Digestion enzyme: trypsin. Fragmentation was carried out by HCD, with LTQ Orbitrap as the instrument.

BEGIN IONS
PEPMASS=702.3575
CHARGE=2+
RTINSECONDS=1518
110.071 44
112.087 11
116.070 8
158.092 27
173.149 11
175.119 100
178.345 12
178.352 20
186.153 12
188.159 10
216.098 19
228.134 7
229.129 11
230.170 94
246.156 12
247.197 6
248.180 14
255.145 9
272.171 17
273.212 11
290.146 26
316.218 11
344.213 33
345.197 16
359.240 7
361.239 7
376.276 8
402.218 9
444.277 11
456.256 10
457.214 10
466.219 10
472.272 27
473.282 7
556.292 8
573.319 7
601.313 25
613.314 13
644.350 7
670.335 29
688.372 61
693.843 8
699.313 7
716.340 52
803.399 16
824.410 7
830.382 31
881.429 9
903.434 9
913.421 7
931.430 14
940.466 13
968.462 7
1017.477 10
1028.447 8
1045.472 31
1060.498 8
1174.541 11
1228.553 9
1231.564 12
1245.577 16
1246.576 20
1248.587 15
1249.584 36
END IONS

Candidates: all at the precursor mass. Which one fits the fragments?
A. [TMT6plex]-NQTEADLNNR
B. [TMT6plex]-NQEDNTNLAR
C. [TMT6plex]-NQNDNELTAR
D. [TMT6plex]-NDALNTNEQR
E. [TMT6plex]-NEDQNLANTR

Option B. Series b and y, matched ions: 5 for A, 14 for B, 5 for C, 3 for D and 6 for E.

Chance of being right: 99%
Peaks accounted for:
m/z 112.09: imm. R-NH3
m/z 158.09: y1-NH3
m/z 175.12: y1
m/z 216.10: NT internal
m/z 228.13: NL internal
m/z 229.13: y2-NH3
m/z 230.17: intact tag
m/z 246.16: y2
m/z 316.22: a1
m/z 344.21: b1
m/z 359.24: y3
m/z 444.28: a2
m/z 456.26: y4-NH3
m/z 472.27: b2
m/z 473.28: y4
m/z 573.32: a3
m/z 601.31: b3
m/z 688.37: y6
m/z 693.84: prec-NH3(2+)
m/z 699.31: b4-NH3
m/z 716.34: b4
m/z 803.40: y7
m/z 830.38: b5
m/z 903.43: a6
m/z 913.42: b6-H2O
m/z 931.43: b6
m/z 1017.48: a7
m/z 1028.45: b7-NH3
m/z 1045.47: b7
m/z 1060.50: y9